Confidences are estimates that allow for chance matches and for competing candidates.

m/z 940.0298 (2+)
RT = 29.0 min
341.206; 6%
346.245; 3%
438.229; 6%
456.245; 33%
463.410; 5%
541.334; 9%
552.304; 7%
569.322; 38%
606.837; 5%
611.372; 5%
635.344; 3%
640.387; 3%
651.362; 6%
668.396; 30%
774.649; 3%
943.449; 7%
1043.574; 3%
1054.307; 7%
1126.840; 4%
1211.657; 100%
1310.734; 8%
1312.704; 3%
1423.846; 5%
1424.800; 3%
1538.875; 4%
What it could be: {"(+57.02)-GLLDIVPAGVLNGEDVIK": 0.35}
Explained peaks: 1043.574: y10, 1211.657: y12 +PA, 1310.734: y13 +V, 456.245: b4, 569.322: b5 +I, 668.396: b6 +V, 438.229: b4-H2O, 541.334: a5

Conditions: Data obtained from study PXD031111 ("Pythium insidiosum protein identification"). Organism(s): Pythium sp. PV So7. The sample: strain: Pi-S; material: cell-free culture filtrate; medium: Sabouraud dextrose broth; time: 7 days; treatment: 25 °C (ambient temperature). The sample was digested using trypsin. Acquired on Bruker Daltonics micrOTOF series.